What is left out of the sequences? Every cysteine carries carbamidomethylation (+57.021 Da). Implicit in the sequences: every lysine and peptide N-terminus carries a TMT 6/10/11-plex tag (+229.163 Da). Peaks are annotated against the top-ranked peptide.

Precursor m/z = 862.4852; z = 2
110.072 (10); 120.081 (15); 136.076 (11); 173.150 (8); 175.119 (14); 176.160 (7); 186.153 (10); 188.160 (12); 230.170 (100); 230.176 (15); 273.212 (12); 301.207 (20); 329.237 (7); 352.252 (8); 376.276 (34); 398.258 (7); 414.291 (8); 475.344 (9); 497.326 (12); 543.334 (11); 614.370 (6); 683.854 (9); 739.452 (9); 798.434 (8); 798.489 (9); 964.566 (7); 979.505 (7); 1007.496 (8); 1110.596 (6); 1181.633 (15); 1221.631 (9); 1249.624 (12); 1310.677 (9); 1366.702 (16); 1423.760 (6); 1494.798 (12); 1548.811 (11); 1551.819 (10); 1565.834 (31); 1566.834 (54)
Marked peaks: 376.276 [y1+ +K], 475.344 [y2+ +V], 739.452 [y4+ +LE(na)], 1110.596 [y8+], 1181.633 [y9+ +A], 1310.677 [y10+ +E], 1423.760 [y11+ +L], 301.207 [b1+ +A], 414.291 [b2+ +L], 543.334 [b3+ +E], 614.370 [b4+ +A], 1249.624 [b10+], 273.212 [a1+], 1221.631 [a10+], 230.170 [intact tag]
Best hit: ALEAANGELEVK and a sodium ion in place of a proton (+21.982 Da), position not fixed by the fragments, 0.90

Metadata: Species: Homo sapiens. The sample: run type: fraction series; material: cells; fraction: 3. Digestion protease: trypsin. For these measurements the instrument was Q Exactive HF and fragmentation was done by HCD.